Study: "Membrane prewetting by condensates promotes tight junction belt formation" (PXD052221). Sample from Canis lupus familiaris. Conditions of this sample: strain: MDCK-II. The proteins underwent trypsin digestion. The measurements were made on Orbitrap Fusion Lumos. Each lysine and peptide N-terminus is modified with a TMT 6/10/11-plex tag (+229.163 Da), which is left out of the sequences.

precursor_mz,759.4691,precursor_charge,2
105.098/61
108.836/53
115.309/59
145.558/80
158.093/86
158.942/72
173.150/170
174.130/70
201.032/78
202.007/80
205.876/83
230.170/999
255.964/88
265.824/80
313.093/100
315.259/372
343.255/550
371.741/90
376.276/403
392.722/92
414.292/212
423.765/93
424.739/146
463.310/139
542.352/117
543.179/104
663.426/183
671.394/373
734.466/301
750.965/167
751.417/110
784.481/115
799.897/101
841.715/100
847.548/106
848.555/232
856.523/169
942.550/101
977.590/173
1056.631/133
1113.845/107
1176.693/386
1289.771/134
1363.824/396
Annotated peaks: 376.276 y1; 463.310 y2; 663.426 y4; 734.466 y5; 847.548 y6; 343.255 b1; 414.292 b2; 542.352 b3; 671.394 b4; 784.481 b5; 942.550 b7; 315.259 a1; 750.965 parent-NH3++; 230.170 whole tag
Best hit: IAQEIASLSK
Estimated probability: 99%
Competing matches: -
PTMs: only the fixed ones
Molecular formula: C62[13C]8H122N14[15N]2O20
Precursor error: +0.4 ppm
Backbone bonds with an ion: 9 of 9
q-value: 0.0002
Precursor neutral mass: 1516.924 Da
Order not fixed by the main ion series: none